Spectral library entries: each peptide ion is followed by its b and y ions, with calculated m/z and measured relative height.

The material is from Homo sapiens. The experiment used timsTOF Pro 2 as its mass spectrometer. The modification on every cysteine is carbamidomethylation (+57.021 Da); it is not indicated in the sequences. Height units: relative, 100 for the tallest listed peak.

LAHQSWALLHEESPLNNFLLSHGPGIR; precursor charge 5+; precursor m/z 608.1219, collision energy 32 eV
- 250.153 / 42% "y(5)^2+"
- 288.203 / 22% "y(2)"
- 322.187 / 47% "b(3)"
- 345.224 / 24% "y(3)"
- 418.741 / 100% "y(8)^2+"
- 442.277 / 12% "y(4)"
- 450.246 / 24% "b(4)"
- 499.299 / 75% "y(5)"
- 605.838 / 42% "y(11)^2+"
- 643.836 / 32% "b(11)^2+"
- 708.357 / 39% "b(12)^2+"
- 723.390 / 42% "y(7)"
- 751.873 / 35% "b(13)^2+"
- 794.394 / 63% "b(7)"
- 836.474 / 75% "y(8)"
- 907.478 / 11% "b(8)"
- 913.963 / 11% "b(16)^2+"
- 1096.626 / 26% "y(10)"

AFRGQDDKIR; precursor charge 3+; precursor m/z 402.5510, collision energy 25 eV
- 266.166 / 6% "y(4)^2+"
- 288.203 / 86% "y(2)"
- 323.680 / 33% "y(5)^2+"
- 375.214 / 25% "b(3)"
- 387.709 / 15% "y(6)^2+"
- 395.678 / 46% "b(7)^2+"
- 416.220 / 62% "y(7)^2+"
- 416.298 / 64% "y(3)"
- 432.235 / 22% "b(4)"
- 494.270 / 25% "y(8)^2+"
- 531.325 / 91% "y(4)"
- 560.294 / 79% "b(5)"
- 567.804 / 57% "y(9)^2+"
- 646.352 / 36% "y(5)"
- 675.321 / 100% "b(6)"
- 790.348 / 51% "b(7)"
- 831.432 / 21% "y(7)"
- 918.443 / 44% "b(8)"

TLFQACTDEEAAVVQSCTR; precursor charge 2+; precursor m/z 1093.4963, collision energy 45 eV
- 436.197 / 53% "y(3)"
- 490.266 / 100% "b(4)"
- 523.229 / 66% "y(4)"
- 561.303 / 42% "b(5)"
- 651.288 / 57% "y(5)"
- 750.356 / 59% "y(6)"
- 822.381 / 16% "b(7)"
- 849.425 / 57% "y(7)"
- 920.462 / 12% "y(8)"
- 991.499 / 13% "y(9)"
- 1120.542 / 27% "y(10)"
- 1195.494 / 36% "b(10)"
- 1249.584 / 49% "y(11)"
- 1266.531 / 58% "b(11)"
- 1337.568 / 12% "b(12)"
- 1364.611 / 31% "y(12)"
- 1436.636 / 12% "b(13)"
- 1535.705 / 53% "b(14)"
- 1625.689 / 12% "y(14)"